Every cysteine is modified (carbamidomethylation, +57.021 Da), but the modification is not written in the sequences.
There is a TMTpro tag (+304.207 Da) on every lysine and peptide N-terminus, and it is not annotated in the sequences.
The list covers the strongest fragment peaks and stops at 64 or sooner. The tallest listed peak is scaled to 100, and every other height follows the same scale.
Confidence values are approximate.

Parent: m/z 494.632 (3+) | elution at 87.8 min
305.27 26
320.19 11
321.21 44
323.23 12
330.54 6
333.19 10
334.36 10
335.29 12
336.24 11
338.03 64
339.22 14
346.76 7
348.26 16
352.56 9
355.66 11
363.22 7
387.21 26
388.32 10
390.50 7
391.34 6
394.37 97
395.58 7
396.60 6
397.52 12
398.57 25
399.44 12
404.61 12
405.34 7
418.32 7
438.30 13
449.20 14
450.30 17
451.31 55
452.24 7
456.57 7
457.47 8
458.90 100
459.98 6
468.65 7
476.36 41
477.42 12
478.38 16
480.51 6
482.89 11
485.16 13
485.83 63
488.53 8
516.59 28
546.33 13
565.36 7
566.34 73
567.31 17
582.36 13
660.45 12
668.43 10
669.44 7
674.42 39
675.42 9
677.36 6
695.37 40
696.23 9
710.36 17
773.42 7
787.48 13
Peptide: LQQLEDK
Estimated confidence: probable, 90%
Elemental formula: C53[13C]14H114N12[15N]4O20 | Calculated mass: 1480.8746 Da | Share of listed intensity explained: 40% | Bonds covered: 6 of 6 | Neutral mass: 1480.874 Da | Order not fixed by the main ion series: none
What each peak is:
mz,ion
394.37,b4(2+)
418.32,b1
451.31,y1
452.24,y1 iso1
458.90,b5(2+)
546.33,b2
566.34,y2
567.31,y2 iso1
674.42,b3
675.42,b3 iso1
677.36,y3-H2O
695.37,y3
696.23,y3 iso1
787.48,b4

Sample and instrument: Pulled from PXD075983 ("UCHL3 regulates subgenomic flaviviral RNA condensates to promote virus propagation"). Source organism: Homo sapiens. Sample conditions: strain: HEK293; material: streptavidin pulldown of cell lysate; extract: biotinylated proteins (BASU proximity labelling, streptavidin enrichment); mixed conditions: ZIKV sfRNA-BoxB or control RNA motif, Zika virus or mock infection. Digestion protease: trypsin. Acquired on Q Exactive HF with CID. Fragments were measured at unit resolution, so match them within 0.5 m/z.